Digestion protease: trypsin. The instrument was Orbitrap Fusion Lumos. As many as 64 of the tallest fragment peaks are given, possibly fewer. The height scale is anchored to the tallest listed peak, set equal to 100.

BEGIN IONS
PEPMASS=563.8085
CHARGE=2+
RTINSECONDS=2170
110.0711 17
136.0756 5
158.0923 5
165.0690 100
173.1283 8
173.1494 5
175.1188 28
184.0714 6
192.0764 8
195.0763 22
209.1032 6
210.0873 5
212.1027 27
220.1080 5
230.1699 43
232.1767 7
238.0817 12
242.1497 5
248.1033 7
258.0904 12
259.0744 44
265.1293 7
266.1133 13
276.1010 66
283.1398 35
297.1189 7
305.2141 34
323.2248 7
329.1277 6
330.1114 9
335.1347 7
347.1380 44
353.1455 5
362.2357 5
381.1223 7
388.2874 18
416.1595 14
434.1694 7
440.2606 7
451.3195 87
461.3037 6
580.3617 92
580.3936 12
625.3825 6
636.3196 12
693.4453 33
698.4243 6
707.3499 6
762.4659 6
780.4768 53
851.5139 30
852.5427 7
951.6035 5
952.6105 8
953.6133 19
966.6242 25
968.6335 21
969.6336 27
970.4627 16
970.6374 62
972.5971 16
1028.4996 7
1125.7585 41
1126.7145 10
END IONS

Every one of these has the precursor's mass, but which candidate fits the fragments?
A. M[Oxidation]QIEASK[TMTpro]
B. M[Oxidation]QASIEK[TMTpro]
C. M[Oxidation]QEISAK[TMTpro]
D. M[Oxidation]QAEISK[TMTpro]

Option B, M[Oxidation]QASIEK[TMTpro]. Matches (b and y ions) = 3 for A, 8 for B, 3 for C and 5 for D.

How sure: 99%
Interpreted peaks:
451.3195 → y1
580.3617 → y2
693.4453 → y3
780.4768 → y4
851.5139 → y5
276.1010 → b2
347.1380 → b3
434.1694 → b4
762.4659 → y4-H2O
212.1027 → b2-CH4SO
258.0904 → b2-H2O
259.0744 → b2-NH3
283.1398 → b3-CH4SO
329.1277 → b3-H2O
330.1114 → b3-NH3
416.1595 → b4-H2O
248.1033 → a2
305.2141 → cleaved tag